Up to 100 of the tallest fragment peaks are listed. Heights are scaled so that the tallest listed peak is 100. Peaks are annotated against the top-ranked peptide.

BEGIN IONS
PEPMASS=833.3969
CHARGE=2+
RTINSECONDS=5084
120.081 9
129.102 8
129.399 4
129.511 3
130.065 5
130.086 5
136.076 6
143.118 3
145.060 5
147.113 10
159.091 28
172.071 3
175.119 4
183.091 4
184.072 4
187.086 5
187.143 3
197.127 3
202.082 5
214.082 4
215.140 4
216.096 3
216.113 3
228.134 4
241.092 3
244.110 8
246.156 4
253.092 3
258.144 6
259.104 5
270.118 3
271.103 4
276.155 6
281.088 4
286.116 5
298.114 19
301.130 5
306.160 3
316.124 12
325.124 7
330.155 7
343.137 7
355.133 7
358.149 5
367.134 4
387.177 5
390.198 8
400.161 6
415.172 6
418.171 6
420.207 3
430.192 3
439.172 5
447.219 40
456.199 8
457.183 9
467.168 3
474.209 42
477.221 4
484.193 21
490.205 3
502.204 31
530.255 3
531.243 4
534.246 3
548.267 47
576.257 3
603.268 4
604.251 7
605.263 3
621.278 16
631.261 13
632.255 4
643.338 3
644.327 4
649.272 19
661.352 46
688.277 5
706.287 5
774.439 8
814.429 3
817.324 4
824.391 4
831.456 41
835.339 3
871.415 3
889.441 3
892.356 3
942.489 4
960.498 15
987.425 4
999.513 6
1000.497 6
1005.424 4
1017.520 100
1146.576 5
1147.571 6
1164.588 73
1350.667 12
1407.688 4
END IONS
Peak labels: 147.11 y1, 276.16 y2, 390.20 y3, 447.22 y4, 548.27 y5, 661.35 y6, 774.44 y7, 831.46 y8, 960.50 y9, 1017.52 y10, 1164.59 y11, 1350.67 y12, 1407.69 y13, 145.06 b2, 202.08 b3, 259.10 b4, 316.12 b5, 502.20 b6, 649.27 b7, 706.29 b8, 835.34 b9, 892.36 b10, 129.10 y1-H2O, 130.09 y1-NH3, 258.14 y2-H2O, 430.19 y4-NH3, 530.26 y5-H2O, 531.24 y5-NH3, 643.34 y6-H2O, 644.33 y6-NH3, 814.43 y8-NH3, 942.49 y9-H2O, 999.51 y10-H2O, 1000.50 y10-NH3, 1146.58 y11-H2O, 1147.57 y11-NH3, 184.07 b3-H2O, 241.09 b4-H2O, 298.11 b5-H2O, 484.19 b6-H2O, 631.26 b7-H2O, 688.28 b8-H2O, 817.32 b9-H2O, 987.43 b11-H2O, 474.21 a6, 621.28 a7, 824.39 prec-H2O^2+, 172.07 internal-GN, 187.14 internal-LT-CO, 197.13 internal-LT-H2O, 215.14 internal-LT, 301.13 internal-GGW, 358.15 internal-GGGW, 120.08 Imm-F, 159.09 Imm-W
Call: SGGGGWFGEGILTGNEK
ID confidence: 99%
Formula: C73H108N20O25 | Calculated mass: 1664.7794 Da | Explained intensity: 79% | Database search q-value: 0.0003 | From protein: Keratin, type I cuticular Ha5 (KRT35, Q92764) | Position in protein: 82-98 | Observed mass: 1664.779 Da | Specificity: one end was not made by the enzyme | Order not shown by the fragments: S1-G2

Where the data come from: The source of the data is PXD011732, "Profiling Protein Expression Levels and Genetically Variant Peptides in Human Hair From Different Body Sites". Organism(s): Homo sapiens. Proteolysis was carried out with trypsin. Fragmentation was carried out by HCD, with Q Exactive as the instrument.